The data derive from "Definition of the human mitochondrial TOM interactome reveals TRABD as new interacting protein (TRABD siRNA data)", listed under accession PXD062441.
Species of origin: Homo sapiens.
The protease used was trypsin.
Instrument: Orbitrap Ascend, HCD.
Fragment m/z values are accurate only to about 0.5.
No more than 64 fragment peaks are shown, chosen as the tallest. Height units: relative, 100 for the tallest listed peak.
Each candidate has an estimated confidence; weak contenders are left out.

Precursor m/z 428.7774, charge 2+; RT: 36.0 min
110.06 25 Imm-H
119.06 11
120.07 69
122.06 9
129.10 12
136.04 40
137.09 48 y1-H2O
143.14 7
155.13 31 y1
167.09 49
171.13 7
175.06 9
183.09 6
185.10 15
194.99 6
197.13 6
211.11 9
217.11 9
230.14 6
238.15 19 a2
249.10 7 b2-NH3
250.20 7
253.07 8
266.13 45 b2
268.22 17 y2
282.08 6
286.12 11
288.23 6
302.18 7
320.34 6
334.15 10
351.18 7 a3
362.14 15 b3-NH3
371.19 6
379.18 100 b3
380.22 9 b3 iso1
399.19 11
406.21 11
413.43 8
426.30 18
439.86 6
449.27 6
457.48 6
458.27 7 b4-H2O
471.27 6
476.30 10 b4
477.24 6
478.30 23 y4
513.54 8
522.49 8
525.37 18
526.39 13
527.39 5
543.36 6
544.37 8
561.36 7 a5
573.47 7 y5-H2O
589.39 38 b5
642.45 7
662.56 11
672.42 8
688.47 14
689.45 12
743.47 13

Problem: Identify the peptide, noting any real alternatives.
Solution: QHLPLIK[+8.0142] - fairly confident, 95%